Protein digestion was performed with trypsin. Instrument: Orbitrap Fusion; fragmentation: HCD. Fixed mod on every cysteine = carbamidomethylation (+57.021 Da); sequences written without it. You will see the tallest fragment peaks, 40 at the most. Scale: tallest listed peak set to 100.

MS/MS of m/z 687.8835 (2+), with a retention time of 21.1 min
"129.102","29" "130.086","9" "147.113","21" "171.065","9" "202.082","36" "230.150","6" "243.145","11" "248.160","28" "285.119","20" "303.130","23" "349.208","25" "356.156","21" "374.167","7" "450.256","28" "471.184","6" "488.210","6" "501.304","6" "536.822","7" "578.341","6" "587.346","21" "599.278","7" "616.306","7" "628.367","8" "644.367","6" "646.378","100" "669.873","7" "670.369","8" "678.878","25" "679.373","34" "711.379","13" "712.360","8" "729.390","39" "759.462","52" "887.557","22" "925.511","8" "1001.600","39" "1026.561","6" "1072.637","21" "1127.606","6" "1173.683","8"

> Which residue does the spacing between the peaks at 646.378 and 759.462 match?
Observed 113.084, residue mass 113.084, matched to leucine or isoleucine (L/I).

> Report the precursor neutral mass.
Multiplying (m/z − 1.00728) by 2 gives a neutral mass of 1373.752 Da.

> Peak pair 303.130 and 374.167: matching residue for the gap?
gap=71.037; residue=alanine (A); residue mass=71.037

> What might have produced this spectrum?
{"SNTANKLPVTTTK": "99%"}

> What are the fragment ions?
646.38 = y6, 759.46 = y7, 1001.60 = y9, 729.39 = b7, 202.08 = b2, 679.37 = prec-NH3++, 129.10 = y1-H2O, 450.26 = y4, 248.16 = y2, 349.21 = y3, 678.88 = prec-H2O++, 303.13 = b3, 887.56 = y8, 587.35 = y11++, 1072.64 = y10, 147.11 = y1, 356.16 = b4-H2O, 285.12 = b3-H2O, 711.38 = b7-H2O, 243.15 = int(NK), 130.09 = y1-NH3, 712.36 = b7-NH3, 925.51 = b9, 628.37 = y6-H2O, 1173.68 = y11, 374.17 = b4, 616.31 = b6, 599.28 = b6-NH3, 536.82 = y10++, 1026.56 = b10, 488.21 = b5, 230.15 = y2-H2O, 501.30 = y9++, 644.37 = y12++, 578.34 = y11-H2O++, 471.18 = b5-NH3, 1127.61 = b11

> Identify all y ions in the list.
y1, y2, y3, y4, y6, y7, y8, y9, y10, y11 and y12.

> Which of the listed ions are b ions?
b2, b3, b4, b5, b6, b7, b9, b10 and b11.

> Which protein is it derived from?
ATP-binding protein (SMUL_0422, A0AA86DX80, Sulfurospirillum multivorans), residues 322 to 334.

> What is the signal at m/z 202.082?
At m/z 202.082: b2, corresponding to the first 2 residues (SN), charge 1+.